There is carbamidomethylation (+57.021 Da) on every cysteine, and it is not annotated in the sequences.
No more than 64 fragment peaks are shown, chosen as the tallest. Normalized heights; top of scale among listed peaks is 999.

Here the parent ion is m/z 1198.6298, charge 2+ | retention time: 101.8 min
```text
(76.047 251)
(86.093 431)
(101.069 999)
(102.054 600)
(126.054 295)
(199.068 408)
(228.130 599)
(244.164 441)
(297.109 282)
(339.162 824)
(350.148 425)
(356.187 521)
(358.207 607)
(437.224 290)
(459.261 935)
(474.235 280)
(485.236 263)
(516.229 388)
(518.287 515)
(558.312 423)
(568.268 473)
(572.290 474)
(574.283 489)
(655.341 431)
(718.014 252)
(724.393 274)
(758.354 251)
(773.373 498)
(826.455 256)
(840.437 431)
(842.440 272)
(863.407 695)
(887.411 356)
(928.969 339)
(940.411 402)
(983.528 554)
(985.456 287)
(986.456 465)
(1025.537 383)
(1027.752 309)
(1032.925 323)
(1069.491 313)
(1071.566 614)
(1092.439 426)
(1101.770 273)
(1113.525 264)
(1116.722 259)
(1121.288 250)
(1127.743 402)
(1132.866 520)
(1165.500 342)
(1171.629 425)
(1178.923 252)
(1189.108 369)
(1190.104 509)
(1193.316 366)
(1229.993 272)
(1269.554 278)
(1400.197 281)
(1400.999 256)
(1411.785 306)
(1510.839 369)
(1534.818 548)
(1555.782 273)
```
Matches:
1. LTS(+27.99)EIGEQVQIVGDDLLVTNPK | 15%
2. (+27.99)-LTSEIGEQVQIVGDDLLVTNPK | 10%
3. LT(+27.99)SEIGEQVQIVGDDLLVTNPK | 5%
The fragments leave the site open.
Precursor neutral mass: 2395.245 Da
Annotation (first sequence):
```text
(76.047 251) "?"
(86.093 431) "?"
(101.069 999) "imm(Q)"
(102.054 600) "imm(E)"
(126.054 295) "?"
(199.068 408) "?"
(228.130 599) "?"
(244.164 441) "y2+"
(297.109 282) "?"
(339.162 824) "?"
(350.148 425) "?"
(356.187 521) "?"
(358.207 607) "y3+"
(437.224 290) "?"
(459.261 935) "?"
(474.235 280) "?"
(485.236 263) "?"
(516.229 388) "?"
(518.287 515) "?"
(558.312 423) "?"
(568.268 473) "?"
(572.290 474) "b5+"
(574.283 489) "?"
(655.341 431) "?"
(718.014 252) "?"
(724.393 274) "?"
(758.354 251) "b7+"
(773.373 498) "?"
(826.455 256) "?"
(840.437 431) "?"
(842.440 272) "?"
(863.407 695) "?"
(887.411 356) "?"
(928.969 339) "?"
(940.411 402) "?"
(983.528 554) "?"
(985.456 287) "?"
(986.456 465) "?"
(1025.537 383) "y19-NH3++"
(1027.752 309) "?"
(1032.925 323) "?"
(1069.491 313) "?"
(1071.566 614) "y10+"
(1092.439 426) "?"
(1101.770 273) "?"
(1113.525 264) "?"
(1116.722 259) "?"
(1121.288 250) "?"
(1127.743 402) "?"
(1132.866 520) "?"
(1165.500 342) "?"
(1171.629 425) "?"
(1178.923 252) "?"
(1189.108 369) "?"
(1190.104 509) "precursor-NH3++"
(1193.316 366) "?"
(1229.993 272) "?"
(1269.554 278) "?"
(1400.197 281) "?"
(1400.999 256) "?"
(1411.785 306) "y13+"
(1510.839 369) "y14+"
(1534.818 548) "?"
(1555.782 273) "?"
```

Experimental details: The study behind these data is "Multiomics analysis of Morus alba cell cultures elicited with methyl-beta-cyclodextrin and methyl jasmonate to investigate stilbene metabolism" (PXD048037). The sample analysed here came from Morus alba. Enzyme used for proteolysis: trypsin. The measurements used 6550 iFunnel Q-TOF LC/MS as the mass spectrometer and CID for fragmentation.